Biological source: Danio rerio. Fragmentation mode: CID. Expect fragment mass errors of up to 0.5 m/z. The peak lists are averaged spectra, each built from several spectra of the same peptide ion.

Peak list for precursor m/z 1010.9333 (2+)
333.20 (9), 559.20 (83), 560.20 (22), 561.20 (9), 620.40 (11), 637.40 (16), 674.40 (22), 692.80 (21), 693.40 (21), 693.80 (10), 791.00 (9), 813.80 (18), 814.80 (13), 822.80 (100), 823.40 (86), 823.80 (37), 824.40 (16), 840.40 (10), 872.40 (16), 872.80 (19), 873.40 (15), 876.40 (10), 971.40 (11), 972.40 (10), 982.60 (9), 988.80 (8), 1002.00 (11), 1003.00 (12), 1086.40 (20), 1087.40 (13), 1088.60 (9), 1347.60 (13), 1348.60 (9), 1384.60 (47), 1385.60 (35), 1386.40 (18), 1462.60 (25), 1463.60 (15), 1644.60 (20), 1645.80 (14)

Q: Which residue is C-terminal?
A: That is arginine (R).

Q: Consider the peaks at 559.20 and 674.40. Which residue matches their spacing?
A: Subtraction gives 115.20, which matches the residue mass of aspartate (D) (115.03).

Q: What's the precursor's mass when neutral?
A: 2019.852 Da = 2 × (m/z − 1.00728).

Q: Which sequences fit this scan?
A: YNVPYPTM[+15.9949]YSDDPETGR
Estimated probability: 99%
Could also be: none close

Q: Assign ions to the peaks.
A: y3 (333.20), y5 (559.20), y5 13C (560.20), b5-NH3 (620.40), b5 (637.40), y6 (674.40), y12^2 (692.80), y14^2 (822.80), y15^2 (872.80), y8 (876.40), b8 (982.60), parent-H2O^2 (1002.00), b11 (1347.60), b11 13C (1348.60), y12 (1384.60), y12 13C (1385.60), b12 (1462.60), b12 13C (1463.60), y14 (1644.60)

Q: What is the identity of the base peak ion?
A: m/z 822.80: y14^2, the last 14 residues (PYPTMYSDDPETGR), charge 2+.

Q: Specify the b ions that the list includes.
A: b5, b8, b11 and b12.

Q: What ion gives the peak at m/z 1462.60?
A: Assignment for m/z 1462.60: b12, i.e. the first 12 residues (YNVPYPTMYSDD), charge 1+.

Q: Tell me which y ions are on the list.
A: y3, y5, y6, y8, y12, y14 and y15.